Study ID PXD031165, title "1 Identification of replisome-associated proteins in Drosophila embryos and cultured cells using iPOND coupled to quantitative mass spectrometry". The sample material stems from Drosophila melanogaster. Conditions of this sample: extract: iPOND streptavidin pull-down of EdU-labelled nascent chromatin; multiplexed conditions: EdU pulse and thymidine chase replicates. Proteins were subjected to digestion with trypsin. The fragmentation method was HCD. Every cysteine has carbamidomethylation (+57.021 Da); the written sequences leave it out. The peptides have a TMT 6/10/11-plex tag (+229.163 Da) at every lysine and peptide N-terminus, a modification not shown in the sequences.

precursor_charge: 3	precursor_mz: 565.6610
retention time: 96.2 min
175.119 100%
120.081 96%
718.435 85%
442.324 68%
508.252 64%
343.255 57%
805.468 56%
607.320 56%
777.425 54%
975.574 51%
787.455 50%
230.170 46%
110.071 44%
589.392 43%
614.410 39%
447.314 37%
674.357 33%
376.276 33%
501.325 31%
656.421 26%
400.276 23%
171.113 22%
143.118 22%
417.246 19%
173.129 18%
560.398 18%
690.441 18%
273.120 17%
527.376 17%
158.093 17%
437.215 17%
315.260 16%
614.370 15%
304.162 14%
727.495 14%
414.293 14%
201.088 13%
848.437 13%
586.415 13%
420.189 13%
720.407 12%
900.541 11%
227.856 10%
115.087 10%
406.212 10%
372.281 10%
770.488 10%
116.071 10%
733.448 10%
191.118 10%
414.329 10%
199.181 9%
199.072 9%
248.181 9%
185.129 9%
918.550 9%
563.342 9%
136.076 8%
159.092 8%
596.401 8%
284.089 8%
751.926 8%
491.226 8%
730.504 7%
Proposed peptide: LVFESLGLVAFDR (0.99)
PTMs: only the fixed ones | Formula: C77[13C]4H128N17[15N]O21 | Share of listed intensity explained: 63% | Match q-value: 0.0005
Peak assignments:
175.119 100% [y1]
120.081 96% [immonium F]
718.435 85% [b4]
442.324 68% [b2]
508.252 64% [y4]
343.255 57% [b1]
805.468 56% [b5]
607.320 56% [y5]
777.425 54% [y7]
975.574 51% [b7]
787.455 50% [b5-H2O]
230.170 46% [tag ion]
110.071 44% [none]
589.392 43% [b3]
614.410 39% [none]
447.314 37% [none]
674.357 33% [none]
376.276 33% [none]
501.325 31% [none]
656.421 26% [none]
400.276 23% [none]
171.113 22% [internal LG]
143.118 22% [internal LG-CO]
417.246 19% [none]
173.129 18% [none]
560.398 18% [none]
690.441 18% [a4]
273.120 17% [y2-NH3]
527.376 17% [none]
158.093 17% [y1-NH3]
437.215 17% [y3]
315.260 16% [a1]
614.370 15% [none]
304.162 14% [y5++]
727.495 14% [none]
414.293 14% [none]
201.088 13% [none]
848.437 13% [none]
586.415 13% [none]
420.189 13% [y3-NH3]
720.407 12% [y6]
900.541 11% [b6-H2O]
227.856 10% [none]
115.087 10% [none]
406.212 10% [none]
372.281 10% [none]
770.488 10% [none]
116.071 10% [none]
733.448 10% [none]
191.118 10% [none]
414.329 10% [a2]
199.181 9% [none]
199.072 9% [none]
248.181 9% [none]
185.129 9% [none]
918.550 9% [b6]
563.342 9% [none]
136.076 8% [none]
159.092 8% [none]
596.401 8% [none]
284.089 8% [none]
751.926 8% [none]
491.226 8% [y4-NH3]
730.504 7% [none]